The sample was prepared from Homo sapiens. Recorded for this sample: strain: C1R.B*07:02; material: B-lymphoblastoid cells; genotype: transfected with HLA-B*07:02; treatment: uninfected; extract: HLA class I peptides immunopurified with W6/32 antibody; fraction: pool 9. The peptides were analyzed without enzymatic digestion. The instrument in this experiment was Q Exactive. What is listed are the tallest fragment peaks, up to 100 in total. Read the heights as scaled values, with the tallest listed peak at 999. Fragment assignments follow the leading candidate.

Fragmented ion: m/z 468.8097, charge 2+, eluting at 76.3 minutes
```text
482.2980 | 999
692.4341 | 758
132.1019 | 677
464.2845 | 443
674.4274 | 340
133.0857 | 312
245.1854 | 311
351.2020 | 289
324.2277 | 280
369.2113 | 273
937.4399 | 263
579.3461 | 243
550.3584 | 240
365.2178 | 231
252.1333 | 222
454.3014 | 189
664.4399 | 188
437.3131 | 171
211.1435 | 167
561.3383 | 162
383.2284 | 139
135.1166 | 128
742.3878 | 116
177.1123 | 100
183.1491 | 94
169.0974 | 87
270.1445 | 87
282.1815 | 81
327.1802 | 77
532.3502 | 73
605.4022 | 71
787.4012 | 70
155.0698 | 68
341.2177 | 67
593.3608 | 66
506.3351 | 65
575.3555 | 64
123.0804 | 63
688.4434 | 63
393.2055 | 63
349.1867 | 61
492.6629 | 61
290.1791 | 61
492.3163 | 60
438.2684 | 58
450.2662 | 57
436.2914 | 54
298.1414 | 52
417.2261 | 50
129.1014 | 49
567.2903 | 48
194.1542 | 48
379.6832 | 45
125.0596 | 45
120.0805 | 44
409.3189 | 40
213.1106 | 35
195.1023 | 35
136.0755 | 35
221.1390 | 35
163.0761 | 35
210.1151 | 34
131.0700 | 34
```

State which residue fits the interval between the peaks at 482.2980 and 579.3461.
Difference 97.0481, in line with proline (P) (residue mass 97.0528).

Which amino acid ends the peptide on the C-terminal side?
Leucine or isoleucine, L/I.

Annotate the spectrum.
132.1019 (y1) | 245.1854 (y2) | 211.1435 (b2) | 282.1815 (b3) | 383.2284 (b4) | 482.2980 (b5) | 579.3461 (b6) | 692.4341 (b7) | 437.3131 (y4-H2O) | 365.2178 (b4-H2O) | 464.2845 (b5-H2O) | 561.3383 (b6-H2O) | 674.4274 (b7-H2O) | 183.1491 (a2) | 454.3014 (a5) | 664.4399 (a7) | 169.0974 (PA internal) | 252.1333 (PAT-H2O internal) | 270.1445 (PAT internal) | 324.2277 (PLL internal) | 369.2113 (PATV internal)

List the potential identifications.
LPATVPLLL (very likely, 95%)

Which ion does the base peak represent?
m/z 482.2980: b5, the first 5 residues (LPATV), charge 1+.

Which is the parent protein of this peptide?
Telomerase protein component 1 (TEP1, Q99973), residues 1388 to 1396.

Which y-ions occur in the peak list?
y1 and y2.

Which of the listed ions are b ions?
b2, b3, b4, b5, b6 and b7.